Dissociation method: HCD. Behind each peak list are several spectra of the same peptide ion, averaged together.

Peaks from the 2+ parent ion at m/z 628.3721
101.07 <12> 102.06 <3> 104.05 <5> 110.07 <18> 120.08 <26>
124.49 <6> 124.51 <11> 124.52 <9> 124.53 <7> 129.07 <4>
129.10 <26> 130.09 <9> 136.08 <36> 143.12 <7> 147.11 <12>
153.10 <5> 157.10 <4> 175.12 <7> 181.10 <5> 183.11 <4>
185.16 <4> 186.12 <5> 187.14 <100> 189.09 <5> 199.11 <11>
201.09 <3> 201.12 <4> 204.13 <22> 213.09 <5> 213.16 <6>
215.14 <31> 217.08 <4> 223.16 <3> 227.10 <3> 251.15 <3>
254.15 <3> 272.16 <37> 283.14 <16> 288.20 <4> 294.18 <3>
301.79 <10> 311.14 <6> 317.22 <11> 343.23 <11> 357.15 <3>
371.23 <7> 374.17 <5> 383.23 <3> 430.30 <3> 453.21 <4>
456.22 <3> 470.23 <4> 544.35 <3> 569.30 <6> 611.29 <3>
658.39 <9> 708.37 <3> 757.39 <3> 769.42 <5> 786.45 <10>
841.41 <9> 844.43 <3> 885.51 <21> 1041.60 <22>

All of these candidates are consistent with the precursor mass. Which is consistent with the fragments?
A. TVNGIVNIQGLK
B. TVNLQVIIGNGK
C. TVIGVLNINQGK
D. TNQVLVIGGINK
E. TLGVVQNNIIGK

Option E: TLGVVQNNIIGK.

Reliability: 99%
Peaks accounted for: Q immonium 101.07; y1-H2O 129.10; y1-NH3 130.09; y1 147.11; internal-GV 157.10; y2-H2O 186.12; a2 187.14; y2 204.13; b2 215.14; b3-H2O 254.15; b3 272.16; y3 317.22; a4 343.23; internal-QNN 357.15; b4 371.23; y4 430.30; internal-VQNN 456.22; internal-QNNI 470.23; y5 544.35; y6 658.39; y7-NH3 769.42; y7 786.45; y8 885.51; y10 1041.60